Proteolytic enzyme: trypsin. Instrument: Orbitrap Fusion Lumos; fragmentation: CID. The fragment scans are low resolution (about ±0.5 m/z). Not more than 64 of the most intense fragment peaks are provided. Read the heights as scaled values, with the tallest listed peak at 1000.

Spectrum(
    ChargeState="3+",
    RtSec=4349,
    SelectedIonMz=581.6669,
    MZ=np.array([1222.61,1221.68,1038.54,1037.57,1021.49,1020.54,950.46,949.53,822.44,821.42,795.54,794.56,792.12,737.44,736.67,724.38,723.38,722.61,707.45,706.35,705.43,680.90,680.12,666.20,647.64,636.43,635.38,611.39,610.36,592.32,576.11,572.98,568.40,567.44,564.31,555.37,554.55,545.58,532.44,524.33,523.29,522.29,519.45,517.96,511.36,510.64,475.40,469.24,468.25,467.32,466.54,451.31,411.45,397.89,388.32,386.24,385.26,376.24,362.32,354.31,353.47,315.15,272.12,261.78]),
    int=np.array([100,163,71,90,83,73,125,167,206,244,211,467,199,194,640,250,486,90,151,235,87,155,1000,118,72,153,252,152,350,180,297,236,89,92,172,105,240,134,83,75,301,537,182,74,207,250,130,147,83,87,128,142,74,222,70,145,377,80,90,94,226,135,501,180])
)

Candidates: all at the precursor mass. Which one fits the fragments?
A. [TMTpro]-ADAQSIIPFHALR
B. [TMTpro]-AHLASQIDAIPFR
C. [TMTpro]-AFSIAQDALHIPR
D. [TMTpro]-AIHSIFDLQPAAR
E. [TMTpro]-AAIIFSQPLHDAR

Select C ([TMTpro]-AFSIAQDALHIPR).

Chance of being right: 99%
Identified fragments: {"261.78": "y4 2+", "272.12": "y2", "376.24": "b1", "385.26": "y3", "411.45": "y7 2+", "475.40": "y8 2+", "519.45": "b7 2+", "522.29": "y4", "567.44": "y10 2+", "592.32": "b3-H2O", "610.36": "b3", "635.38": "y5", "680.12": "b10 2+", "705.43": "b4-H2O", "706.35": "y6", "723.38": "b4", "724.38": "b4 iso1", "736.67": "b11 2+", "794.56": "b5", "795.54": "b5 iso1", "821.42": "y7", "949.53": "y8", "950.46": "y8 iso1", "1020.54": "y9", "1037.57": "b7", "1038.54": "b7 iso1", "1221.68": "b9", "1222.61": "b9 iso1"}